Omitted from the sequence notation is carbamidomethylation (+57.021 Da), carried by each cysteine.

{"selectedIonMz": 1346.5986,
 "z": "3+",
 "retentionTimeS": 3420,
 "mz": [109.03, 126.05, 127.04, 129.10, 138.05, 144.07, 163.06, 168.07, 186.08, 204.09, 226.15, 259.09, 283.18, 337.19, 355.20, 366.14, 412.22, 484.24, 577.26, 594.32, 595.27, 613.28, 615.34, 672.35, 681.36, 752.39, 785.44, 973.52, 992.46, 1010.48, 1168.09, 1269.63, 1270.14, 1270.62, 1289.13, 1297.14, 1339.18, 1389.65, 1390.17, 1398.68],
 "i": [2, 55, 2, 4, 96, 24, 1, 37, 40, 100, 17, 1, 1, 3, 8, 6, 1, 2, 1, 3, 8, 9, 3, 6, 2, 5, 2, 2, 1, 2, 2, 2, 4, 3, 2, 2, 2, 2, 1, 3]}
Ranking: {"EEPKEPAASAPEAQANSTLGPKEEL with an N-glycan of about 1445 Da, composition not settled": 0.90}
Matched peaks: 204.09 is HexNAc; 138.05 is HexNAc fragment; 186.08 is HexNAc-H2O; 168.07 is HexNAc-2H2O; 144.07 is HexNAc fragment; 226.15 is internal-PK; 613.28 is b5; 355.20 is internal-EPK; 595.27 is b5-H2O; 366.14 is HexHexNAc; 672.35 is y6; 594.32 is internal-PKEPAA; 1398.68 is Y1++; 615.34 is y5; 337.19 is internal-EPK-H2O; 1010.48 is b10; 1269.63 is y12-NH3; 1297.14 is Y0++; 785.44 is y7; 1168.09 is y23++; 484.24 is b4; 973.52 is y9; 259.09 is b2; 992.46 is b10-H2O; 283.18 is internal-GPK; 412.22 is internal-GPKE

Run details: Sample source (organism): Mus musculus. Experimental condition: material: pancreas. The enzyme used for digestion was trypsin. The data come from LTQ Orbitrap Velos.